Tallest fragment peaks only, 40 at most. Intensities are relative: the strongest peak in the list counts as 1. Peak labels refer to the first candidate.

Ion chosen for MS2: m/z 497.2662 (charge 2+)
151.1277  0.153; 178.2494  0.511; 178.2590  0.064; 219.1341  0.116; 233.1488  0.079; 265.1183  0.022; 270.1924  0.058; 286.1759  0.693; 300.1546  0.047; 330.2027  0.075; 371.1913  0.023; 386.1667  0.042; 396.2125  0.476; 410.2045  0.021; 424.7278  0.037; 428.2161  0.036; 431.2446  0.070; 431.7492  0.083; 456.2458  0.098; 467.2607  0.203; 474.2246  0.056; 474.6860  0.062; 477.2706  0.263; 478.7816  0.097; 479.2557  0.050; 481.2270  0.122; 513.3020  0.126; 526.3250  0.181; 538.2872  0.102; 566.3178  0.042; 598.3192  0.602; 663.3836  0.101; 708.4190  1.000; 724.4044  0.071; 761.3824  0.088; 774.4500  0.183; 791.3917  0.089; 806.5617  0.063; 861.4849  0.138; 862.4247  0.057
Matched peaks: 233.1488 y2; 300.1546 b3; 371.1913 b4; 396.2125 y3; 410.2045 b5-H2O; 428.2161 b5; 477.2706 y4-H2O; 566.3178 y5; 598.3192 b7; 761.3824 b8; 791.3917 y8-H2O; 862.4247 b9
ID: ALDAGAVYTL, 99%
Formula: C45H72N10O15
Share of listed intensity explained: 28%
Backbone bonds with an ion: 6 of 9
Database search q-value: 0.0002
From protein: Cytosolic 10-formyltetrahydrofolate dehydrogenase (ALDH1L1, O75891)
Position in protein: 508-517
Taxon: Homo sapiens
Precursor neutral mass: 992.518 Da
Residues whose order the peaks leave open: A1-D3, A6-V7

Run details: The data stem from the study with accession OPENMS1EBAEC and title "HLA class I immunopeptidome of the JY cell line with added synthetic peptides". The sample derives from Homo sapiens. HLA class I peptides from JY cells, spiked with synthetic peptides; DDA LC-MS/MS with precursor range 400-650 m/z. The samples were not digested with a protease. Acquired with CID fragmentation.